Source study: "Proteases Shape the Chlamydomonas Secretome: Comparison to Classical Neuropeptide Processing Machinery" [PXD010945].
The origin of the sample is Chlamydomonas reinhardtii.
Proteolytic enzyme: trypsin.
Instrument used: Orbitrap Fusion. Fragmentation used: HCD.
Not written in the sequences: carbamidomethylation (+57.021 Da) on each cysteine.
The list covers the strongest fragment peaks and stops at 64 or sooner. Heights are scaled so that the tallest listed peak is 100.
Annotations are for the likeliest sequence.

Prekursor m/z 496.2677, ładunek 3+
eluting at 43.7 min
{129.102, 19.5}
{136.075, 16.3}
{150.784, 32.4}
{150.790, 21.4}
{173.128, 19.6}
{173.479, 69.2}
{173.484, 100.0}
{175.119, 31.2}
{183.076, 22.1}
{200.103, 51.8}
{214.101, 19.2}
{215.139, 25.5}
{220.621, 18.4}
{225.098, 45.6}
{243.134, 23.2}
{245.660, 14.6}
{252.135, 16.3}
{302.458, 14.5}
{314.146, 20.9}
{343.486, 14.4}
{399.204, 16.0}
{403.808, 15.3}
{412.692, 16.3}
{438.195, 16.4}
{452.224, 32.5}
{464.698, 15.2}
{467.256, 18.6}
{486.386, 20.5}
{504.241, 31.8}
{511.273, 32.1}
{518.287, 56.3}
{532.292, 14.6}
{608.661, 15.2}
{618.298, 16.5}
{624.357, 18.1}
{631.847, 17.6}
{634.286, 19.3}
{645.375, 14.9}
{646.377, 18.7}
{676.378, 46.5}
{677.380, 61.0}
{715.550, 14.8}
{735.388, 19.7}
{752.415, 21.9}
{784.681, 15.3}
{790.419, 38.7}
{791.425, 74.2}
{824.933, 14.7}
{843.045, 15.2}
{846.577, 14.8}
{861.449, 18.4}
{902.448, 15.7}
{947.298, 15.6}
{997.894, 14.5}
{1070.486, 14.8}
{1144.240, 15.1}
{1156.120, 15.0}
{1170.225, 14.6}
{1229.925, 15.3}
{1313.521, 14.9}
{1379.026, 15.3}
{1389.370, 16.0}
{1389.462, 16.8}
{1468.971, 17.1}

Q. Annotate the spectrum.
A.
175.119	y1
220.621	y4^2
511.273	y5
624.357	y6
752.415	y7
518.287	y10^2
631.847	y13^2
467.256	y14^3
225.098	b2
452.224	b5
618.298	b7-H2O

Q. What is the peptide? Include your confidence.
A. SHGAVPSVQLAHAGR
Conf.: very high, 99%